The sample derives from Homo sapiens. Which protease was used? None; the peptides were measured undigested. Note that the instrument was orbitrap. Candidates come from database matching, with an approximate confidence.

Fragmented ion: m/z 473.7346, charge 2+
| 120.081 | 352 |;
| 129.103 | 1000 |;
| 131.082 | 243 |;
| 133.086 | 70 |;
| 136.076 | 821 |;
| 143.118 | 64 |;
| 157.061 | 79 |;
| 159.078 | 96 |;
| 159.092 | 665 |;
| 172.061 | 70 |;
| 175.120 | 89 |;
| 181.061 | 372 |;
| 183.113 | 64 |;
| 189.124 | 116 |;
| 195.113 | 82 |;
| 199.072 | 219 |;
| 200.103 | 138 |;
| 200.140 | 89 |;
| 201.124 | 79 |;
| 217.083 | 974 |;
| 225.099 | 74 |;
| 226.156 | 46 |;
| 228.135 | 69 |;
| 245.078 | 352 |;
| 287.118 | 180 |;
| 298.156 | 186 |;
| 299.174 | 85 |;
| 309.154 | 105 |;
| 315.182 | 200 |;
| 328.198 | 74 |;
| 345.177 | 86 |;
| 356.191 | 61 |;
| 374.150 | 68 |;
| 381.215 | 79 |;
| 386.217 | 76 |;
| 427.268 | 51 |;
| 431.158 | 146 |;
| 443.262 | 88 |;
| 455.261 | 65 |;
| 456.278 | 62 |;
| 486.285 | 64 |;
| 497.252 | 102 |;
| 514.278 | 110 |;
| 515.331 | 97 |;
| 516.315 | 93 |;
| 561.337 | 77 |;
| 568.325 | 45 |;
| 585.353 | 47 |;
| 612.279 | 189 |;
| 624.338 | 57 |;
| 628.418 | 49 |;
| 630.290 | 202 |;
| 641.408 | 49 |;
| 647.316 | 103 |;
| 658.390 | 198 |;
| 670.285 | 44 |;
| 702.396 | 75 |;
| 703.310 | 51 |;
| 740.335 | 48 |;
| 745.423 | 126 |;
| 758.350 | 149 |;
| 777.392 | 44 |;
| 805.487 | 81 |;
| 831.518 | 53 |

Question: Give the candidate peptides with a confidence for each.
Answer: DEWKAQVA [probable, 95%]

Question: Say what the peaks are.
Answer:
217.083 a2
159.092 imm(W)
245.078 b2
630.290 b5
612.279 b5-H2O
758.350 b6
431.158 b3
189.124 y2
514.278 WKAQ internal
516.315 y5
299.174 y3-H2O
386.217 WKA internal
702.396 y6
328.198 KAQ internal
427.268 KAQV internal
740.335 b6-H2O